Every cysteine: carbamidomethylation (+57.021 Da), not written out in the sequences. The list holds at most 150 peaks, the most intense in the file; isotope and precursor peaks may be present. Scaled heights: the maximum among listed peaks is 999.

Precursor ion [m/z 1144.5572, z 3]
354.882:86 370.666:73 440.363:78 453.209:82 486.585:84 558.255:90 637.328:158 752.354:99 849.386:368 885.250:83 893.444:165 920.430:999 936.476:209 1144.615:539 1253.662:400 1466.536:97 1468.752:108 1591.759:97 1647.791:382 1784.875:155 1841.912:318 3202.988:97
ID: RSSSCTAVAPSSTANLGPGYDVFGLALDALYDR
ID confidence: 90%
Formula: C148H231N41O51S; Calculated mass: 3430.6463 Da; Mass error: +1.0 ppm; Matched intensity: 66%; Bond coverage: 9 of 32; Organism: Nitrososphaera viennensis; Measured neutral mass: 3430.650 Da; Residues whose order the peaks leave open: R1-V8, P10-L16, P18-V22, F23-L25, A26-L27, A29-L30, Y31-R33
Assigned peaks: 920.430 b9, 1253.662 y11, 1647.791 b17, 849.386 b8, 1841.912 y17, 936.476 y8, 637.328 y5, 1784.875 y16, 752.354 y6, 453.209 y3

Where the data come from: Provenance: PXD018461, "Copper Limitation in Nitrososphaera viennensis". Organism of origin: Nitrososphaera viennensis EN76. Recorded for this sample: strain: EN76; material: cells; treatment: copper limitation (TETA chelator); time: 13 days; extract: TRIzol protein extract. Digestion protease: trypsin. Spectra from Q Exactive Plus. Peaks come from MaxQuant's processed lists, in which most multiply charged fragments are given as 1+.